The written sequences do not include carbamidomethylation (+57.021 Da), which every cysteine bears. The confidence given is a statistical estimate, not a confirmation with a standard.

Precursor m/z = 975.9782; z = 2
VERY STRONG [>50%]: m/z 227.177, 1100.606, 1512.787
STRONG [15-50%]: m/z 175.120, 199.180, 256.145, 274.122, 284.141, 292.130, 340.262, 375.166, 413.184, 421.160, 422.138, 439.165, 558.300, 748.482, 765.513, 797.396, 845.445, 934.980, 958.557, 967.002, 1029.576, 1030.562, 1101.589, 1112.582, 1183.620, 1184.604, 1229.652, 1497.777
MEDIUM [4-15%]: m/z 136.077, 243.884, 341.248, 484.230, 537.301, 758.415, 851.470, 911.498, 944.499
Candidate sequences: unassigned

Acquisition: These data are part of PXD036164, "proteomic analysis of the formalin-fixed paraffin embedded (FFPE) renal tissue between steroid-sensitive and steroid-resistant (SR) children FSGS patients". Source organism: Homo sapiens. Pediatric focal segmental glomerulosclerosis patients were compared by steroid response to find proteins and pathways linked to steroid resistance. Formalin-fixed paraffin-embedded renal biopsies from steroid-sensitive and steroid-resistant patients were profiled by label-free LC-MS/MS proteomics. The sample: material: kidney biopsy, formalin-fixed paraffin-embedded; clinical group: focal segmental glomerulosclerosis (children). Proteins were digested with trypsin. Precursors were fragmented using HCD; instrument: Q Exactive HF.